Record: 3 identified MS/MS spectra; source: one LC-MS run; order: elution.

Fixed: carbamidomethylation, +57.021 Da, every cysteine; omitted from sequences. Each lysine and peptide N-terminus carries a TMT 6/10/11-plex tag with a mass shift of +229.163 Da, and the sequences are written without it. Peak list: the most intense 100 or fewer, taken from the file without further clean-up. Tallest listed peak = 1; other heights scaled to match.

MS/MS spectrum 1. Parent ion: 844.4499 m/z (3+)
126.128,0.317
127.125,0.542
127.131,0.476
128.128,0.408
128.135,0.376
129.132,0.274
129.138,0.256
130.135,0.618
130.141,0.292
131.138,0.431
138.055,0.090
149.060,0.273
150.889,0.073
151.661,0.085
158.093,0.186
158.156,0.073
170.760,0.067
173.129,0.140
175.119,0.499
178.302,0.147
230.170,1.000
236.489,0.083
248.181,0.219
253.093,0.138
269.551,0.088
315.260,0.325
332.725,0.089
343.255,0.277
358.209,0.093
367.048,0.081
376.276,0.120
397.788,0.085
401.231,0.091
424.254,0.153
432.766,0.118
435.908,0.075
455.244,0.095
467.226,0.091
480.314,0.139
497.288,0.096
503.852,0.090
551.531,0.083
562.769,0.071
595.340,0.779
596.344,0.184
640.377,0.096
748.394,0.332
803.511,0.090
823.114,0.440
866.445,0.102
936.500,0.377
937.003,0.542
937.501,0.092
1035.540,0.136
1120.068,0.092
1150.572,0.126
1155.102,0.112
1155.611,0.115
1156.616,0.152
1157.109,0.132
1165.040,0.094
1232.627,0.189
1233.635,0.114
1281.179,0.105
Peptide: IHDLREQLM[+15.9949]NSSLGSGTASLR as its M+1 isotope, probability 0.85
Fragment ions:
tag reporter 126.128
tag reporter 127.125
tag reporter 127.131
tag reporter 128.128
tag reporter 128.135
tag reporter 129.132
tag reporter 129.138
tag reporter 130.135
tag reporter 130.141
tag reporter 131.138
y1-NH3 158.093
y1 175.119
intact tag 230.170
a1 315.260
b1 343.255
y3-NH3 358.209
b5-NH3^2+ 424.254
b5^2+ 432.766
b2 480.314
b6^2+ 497.288
b3 595.340
b3 iso1 596.344
y8 748.394
y11 1035.540
y13-CH4SO 1232.627
y13-CH4SO iso1 1233.635

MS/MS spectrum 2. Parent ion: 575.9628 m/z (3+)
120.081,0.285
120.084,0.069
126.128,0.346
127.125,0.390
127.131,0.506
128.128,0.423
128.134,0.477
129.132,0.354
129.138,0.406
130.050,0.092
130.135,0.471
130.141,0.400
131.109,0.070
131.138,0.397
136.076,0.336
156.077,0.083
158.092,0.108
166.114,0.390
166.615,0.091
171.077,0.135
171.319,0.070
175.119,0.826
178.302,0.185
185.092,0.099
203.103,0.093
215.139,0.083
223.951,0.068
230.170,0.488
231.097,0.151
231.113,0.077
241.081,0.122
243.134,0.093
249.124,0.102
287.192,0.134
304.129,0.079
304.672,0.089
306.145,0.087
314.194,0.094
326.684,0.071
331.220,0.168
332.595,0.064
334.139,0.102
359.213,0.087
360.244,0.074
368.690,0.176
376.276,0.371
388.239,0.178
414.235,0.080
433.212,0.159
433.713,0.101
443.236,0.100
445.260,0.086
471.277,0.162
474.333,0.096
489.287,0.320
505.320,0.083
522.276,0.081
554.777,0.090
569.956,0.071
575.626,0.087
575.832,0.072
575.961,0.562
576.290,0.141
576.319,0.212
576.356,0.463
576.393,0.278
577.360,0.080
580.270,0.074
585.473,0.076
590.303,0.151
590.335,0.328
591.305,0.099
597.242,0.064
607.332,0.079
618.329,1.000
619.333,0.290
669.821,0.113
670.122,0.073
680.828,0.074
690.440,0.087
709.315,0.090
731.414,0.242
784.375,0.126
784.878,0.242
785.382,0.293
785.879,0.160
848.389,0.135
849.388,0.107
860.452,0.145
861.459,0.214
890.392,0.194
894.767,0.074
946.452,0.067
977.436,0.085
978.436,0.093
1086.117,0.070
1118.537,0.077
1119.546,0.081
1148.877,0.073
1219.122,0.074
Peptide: GTTELEEEFERR as its M+1 isotope, probability 0.99
Fragment ions:
imm(F) 120.081
tag reporter 126.128
tag reporter 127.125
tag reporter 127.131
tag reporter 128.128
tag reporter 128.134
tag reporter 129.132
tag reporter 129.138
tag reporter 130.135
tag reporter 130.141
tag reporter 131.138
y1-NH3 158.092
y2^2+ 166.114
y2^2+ iso1 166.615
y1 175.119
int TT-H2O 185.092
int TT 203.103
int EL-CO 215.139
intact tag 230.170
int TE 231.097
int EL 243.134
b1 287.192
y2-NH3 314.194
y2 331.220
a2 360.244
y5^2+ 368.690
b2 388.239
y6^2+ 433.212
y6^2+ iso1 433.713
y3-NH3 443.236
b3-H2O 471.277
b3 489.287
parent-NH3^3+ 569.956
parent^3+ 575.626
parent^3+ iso1 575.961
parent^3+ iso2 576.290
y4-NH3 590.303
a4 590.335
y4-NH3 iso1 591.305
y4 607.332
b4 618.329
b4 iso1 619.333
b5 731.414
y6-NH3 848.389
y6-NH3 iso1 849.388
b6 860.452
b6 iso1 861.459
y7-NH3 977.436
y7-NH3 iso1 978.436
b8 1118.537
b8 iso1 1119.546

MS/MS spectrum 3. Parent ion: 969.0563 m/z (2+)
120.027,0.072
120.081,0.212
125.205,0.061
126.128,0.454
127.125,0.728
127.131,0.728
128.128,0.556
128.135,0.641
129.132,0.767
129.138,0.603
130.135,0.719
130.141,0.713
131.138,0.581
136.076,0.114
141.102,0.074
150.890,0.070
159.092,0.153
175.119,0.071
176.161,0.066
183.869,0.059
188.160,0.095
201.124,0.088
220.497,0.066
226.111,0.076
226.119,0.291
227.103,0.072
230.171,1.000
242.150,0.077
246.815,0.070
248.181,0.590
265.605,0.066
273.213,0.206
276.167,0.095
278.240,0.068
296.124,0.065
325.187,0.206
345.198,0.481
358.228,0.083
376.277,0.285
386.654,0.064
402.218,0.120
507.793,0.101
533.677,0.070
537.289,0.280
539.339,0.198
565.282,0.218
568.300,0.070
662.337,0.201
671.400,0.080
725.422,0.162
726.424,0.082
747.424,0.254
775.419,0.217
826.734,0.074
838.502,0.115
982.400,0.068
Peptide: N[+0.9840]GYPIPQVLWYK, probability 0.99
Fragment ions:
tag reporter 126.128
tag reporter 127.125
tag reporter 127.131
tag reporter 128.128
tag reporter 128.135
tag reporter 129.132
tag reporter 129.138
tag reporter 130.135
tag reporter 130.141
tag reporter 131.138
imm(Y) 136.076
imm(W) 159.092
intact tag 230.171
int PQV 325.187
b1 345.198
y1 376.277
b2 402.218
a3 537.289
y2 539.339
b3 565.282
b4 662.337
y3 725.422
y3 iso1 726.424
a5 747.424
b5 775.419
y4 838.502

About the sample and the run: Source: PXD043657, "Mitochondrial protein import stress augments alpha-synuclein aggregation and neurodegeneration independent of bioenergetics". Taxon: Mus musculus. Sample details: material: spinal cord, Triton X-100 insoluble fraction; extract: 0.5% Triton X-100 insoluble fraction. The sample was digested using trypsin. Run on Orbitrap Fusion Lumos.